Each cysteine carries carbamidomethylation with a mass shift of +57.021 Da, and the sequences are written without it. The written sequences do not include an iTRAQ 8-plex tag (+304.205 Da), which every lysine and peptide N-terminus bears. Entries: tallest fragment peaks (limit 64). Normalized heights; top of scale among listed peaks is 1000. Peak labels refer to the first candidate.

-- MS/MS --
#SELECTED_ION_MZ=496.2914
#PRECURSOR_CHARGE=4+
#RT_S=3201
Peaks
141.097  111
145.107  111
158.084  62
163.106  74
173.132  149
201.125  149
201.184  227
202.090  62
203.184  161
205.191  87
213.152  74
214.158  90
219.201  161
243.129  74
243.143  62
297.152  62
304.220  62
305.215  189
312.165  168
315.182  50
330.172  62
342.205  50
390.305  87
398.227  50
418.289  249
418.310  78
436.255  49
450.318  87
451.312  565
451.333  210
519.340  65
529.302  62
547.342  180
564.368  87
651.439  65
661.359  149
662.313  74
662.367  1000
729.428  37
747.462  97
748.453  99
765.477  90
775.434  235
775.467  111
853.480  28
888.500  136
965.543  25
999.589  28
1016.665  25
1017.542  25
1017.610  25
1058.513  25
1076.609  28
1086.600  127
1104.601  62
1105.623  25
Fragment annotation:
internal SI 201.125
cleaved tag 305.215
internal DIL 342.205
a1 390.305
b1 418.289
y1 451.312
a2 519.340
b2 547.342
y3 651.439
b3 662.367
y4-H2O 747.462
y4-NH3 748.453
y4 765.477
y7-H2O 1076.609
b7-H2O 1086.600
b7 1104.601
Candidate: LEDILESINSIK (confidence 0.99)
Mods: only the fixed ones
Calculated monoisotopic mass: 1981.1557 Da
Mass error: -9.7 ppm
Share of listed intensity explained: 47%
Bonds covered: 7 of 11
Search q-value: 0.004
From protein: GOLD domain-containing protein (TMED5, A0ABI7XS78)
Taxon: Felis catus
Order not fixed by the main ion series: I4-S7, S10-I11

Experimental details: Sampled organism(s): Felis catus. The sample: time: 7 days post-infection. The digestion used trypsin. Recorded on TripleTOF 5600.